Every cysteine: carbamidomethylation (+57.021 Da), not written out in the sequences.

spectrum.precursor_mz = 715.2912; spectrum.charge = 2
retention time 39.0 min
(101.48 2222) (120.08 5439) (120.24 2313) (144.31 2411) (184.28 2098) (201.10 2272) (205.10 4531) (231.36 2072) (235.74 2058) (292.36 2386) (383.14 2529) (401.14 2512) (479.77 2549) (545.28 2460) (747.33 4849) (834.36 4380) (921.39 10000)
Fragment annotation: 545.28 = y5, 747.33 = y7 +SD, 834.36 = y8 +S, 921.39 = y9 +S, 205.10 = b2 +FG, 120.08 = imm. F
ID: FGGSCSSSDAQNGR
Estimated probability: 90%
Elemental formula: C54H84N20O24S
Bonds covered: 5 of 13
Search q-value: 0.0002
From protein: 5'-nucleotidase (TRIADDRAFT_57018, B3RX71)
Position in protein: 46-59
Residues the ladder does not order: F1-G2, G3-C5, S8-D9, A10-R14

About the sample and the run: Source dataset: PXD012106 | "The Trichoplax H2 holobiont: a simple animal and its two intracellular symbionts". Taxon: Trichoplax sp. H2. Sample conditions: material: whole animals. Digestion protease: trypsin. Spectra were acquired by HCD fragmentation; the instrument was Q Exactive.